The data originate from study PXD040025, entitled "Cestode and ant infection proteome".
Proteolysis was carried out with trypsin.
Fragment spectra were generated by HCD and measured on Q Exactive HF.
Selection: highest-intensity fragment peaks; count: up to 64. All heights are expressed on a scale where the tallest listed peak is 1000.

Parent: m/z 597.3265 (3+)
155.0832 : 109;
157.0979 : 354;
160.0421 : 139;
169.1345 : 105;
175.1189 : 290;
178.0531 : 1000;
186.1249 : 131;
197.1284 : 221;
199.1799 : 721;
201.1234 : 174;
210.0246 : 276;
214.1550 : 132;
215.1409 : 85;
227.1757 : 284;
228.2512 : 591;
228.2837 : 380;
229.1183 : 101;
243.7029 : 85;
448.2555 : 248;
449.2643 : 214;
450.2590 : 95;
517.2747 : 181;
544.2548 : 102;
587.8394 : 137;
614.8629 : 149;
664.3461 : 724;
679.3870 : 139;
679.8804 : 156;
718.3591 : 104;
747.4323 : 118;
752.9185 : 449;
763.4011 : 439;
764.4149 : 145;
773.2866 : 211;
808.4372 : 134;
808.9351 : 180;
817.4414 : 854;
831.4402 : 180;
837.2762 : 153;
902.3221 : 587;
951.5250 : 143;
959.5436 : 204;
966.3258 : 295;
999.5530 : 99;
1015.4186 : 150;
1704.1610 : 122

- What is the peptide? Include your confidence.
  GVEFERLPVVFENVR
Confidence in the match: confident, 99%

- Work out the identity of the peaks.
  157.0979 = b2, 175.1189 = y1, 517.2747 = y4, 614.8629 = y10 2+, 664.3461 = y5, 679.3870 = y11 2+, 718.3591 = b6, 752.9185 = y12 2+, 763.4011 = y6, 808.4372 = b14 2+, 808.9351 = y13-NH3 2+, 817.4414 = y13 2+, 831.4402 = b7, 959.5436 = y8